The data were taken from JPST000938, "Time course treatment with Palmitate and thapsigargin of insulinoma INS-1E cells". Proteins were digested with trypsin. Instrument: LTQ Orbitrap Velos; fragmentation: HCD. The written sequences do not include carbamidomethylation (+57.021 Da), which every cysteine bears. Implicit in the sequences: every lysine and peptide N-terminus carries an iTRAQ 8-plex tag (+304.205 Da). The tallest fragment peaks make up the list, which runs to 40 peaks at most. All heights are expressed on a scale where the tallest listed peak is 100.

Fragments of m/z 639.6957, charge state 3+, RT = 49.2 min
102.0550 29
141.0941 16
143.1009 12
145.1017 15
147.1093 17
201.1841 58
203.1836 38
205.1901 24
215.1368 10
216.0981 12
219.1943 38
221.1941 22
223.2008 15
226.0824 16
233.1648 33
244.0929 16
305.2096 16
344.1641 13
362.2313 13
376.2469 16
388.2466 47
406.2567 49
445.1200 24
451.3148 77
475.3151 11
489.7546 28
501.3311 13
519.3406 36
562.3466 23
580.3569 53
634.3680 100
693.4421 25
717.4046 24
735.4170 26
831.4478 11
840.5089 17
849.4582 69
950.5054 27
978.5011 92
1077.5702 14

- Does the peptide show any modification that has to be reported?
  No, none to report.

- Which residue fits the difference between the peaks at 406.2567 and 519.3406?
  Between the peaks lies a gap of 113.0839, matching leucine or isoleucine (L/I), for which the residue mass is 113.0841.

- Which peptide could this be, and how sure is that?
  TLDTNEVFLEK
Conf.: 0.99

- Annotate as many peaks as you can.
  102.0550 Imm-E, 216.0981 internal TN, 226.0824 internal NE-H2O, 244.0929 internal NE, 305.2096 whole tag, 406.2567 b1+, 451.3148 y1+, 501.3311 b2-H2O+, 519.3406 b2+, 562.3466 y2-H2O+, 580.3569 y2+, 634.3680 b3+, 693.4421 y3+, 717.4046 b4-H2O+, 735.4170 b4+, 831.4478 b5-H2O+, 840.5089 y4+, 849.4582 b5+, 950.5054 a6+, 978.5011 b6+, 1077.5702 b7+